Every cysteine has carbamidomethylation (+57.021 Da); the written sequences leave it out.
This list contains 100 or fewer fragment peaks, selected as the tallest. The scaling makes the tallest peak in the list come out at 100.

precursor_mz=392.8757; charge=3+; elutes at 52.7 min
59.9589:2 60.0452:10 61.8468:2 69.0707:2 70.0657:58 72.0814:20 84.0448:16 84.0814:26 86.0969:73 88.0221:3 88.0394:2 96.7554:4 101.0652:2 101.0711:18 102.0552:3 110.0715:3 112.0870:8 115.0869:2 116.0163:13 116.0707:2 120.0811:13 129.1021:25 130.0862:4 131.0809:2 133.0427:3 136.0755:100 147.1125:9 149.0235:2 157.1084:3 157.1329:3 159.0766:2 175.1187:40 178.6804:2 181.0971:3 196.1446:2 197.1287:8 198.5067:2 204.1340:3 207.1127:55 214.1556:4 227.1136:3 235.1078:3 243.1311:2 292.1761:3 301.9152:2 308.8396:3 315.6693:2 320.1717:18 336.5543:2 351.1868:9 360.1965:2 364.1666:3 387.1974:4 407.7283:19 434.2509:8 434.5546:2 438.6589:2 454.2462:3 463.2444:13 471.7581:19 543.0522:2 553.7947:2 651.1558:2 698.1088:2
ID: AYQLASRPDR
Match confidence: 98%
Precursor error: +0.5 ppm; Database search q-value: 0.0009; Neutral mass: 1175.605 Da; Order taken from the database: A1-Y2, S6-R7, P8-D9
Fragment annotation: 136.0755 [Imm-Y] | 86.0969 [Imm-L/I] | 70.0657 [Imm-P] | 207.1127 [a(2)] | 175.1187 [y(1)] | 407.7283 [y(7)++] | 471.7581 [y(8)++] | 101.0711 [Imm-Q] | 84.0448 [Imm-Q-NH3] | 463.2444 [y(8)-NH3++] | 60.0452 [Imm-S] | 351.1868 [y(6)++] | 112.0870 [Imm-R-NH3] | 387.1974 [y(3)] | 235.1078 [b(2)] | 157.1084 [y(1)-H2O] | 88.0394 [Imm-D] | 315.6693 [y(5)++] | 131.0809 [AS-CO internal] | 159.0766 [AS internal]

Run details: Sampled organism(s): Trichoplax sp. H2. Experimental condition: material: whole animals. Enzyme: trypsin. Instrument: Q Exactive; fragmentation: HCD.